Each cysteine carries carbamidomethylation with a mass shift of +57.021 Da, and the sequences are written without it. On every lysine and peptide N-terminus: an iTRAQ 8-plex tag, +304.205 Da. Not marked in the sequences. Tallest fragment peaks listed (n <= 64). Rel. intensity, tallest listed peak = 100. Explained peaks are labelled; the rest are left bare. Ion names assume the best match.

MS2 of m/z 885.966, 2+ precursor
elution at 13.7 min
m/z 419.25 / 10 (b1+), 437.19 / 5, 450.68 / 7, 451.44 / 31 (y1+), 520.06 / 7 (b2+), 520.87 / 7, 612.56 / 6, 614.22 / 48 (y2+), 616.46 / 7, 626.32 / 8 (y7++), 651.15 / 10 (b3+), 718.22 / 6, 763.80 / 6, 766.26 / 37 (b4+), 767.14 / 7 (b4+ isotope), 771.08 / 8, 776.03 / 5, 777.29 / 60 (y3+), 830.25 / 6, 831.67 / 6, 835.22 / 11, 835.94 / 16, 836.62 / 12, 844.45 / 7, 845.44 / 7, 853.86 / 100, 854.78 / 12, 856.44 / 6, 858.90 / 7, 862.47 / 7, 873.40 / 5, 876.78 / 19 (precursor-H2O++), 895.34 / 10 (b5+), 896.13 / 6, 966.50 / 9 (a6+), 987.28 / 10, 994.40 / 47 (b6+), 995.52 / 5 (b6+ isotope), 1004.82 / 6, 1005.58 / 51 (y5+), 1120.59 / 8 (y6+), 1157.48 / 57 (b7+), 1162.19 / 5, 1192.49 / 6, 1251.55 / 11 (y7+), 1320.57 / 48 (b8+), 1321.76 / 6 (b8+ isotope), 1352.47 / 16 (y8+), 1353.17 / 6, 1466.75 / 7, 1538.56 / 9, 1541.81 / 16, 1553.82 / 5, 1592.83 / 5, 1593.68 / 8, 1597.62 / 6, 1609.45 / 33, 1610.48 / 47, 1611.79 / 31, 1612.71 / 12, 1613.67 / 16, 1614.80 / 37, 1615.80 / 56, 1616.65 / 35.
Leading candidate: NTMDEVYYK
How sure: 0.99
Chemical formula: C65[13C]14H123N17[15N]2O24S
Monoisotopic mass: 1769.9119 Da
Matched intensity: 45%
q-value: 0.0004
Species: Saccharomyces cerevisiae
Neutral mass: 1769.917 Da
Residues whose order the peaks leave open: none

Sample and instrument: The biological source of the sample is Saccharomyces cerevisiae. The proteins underwent trypsin digestion. Precursors were fragmented using CID. Expect fragment mass errors of up to 0.5 m/z.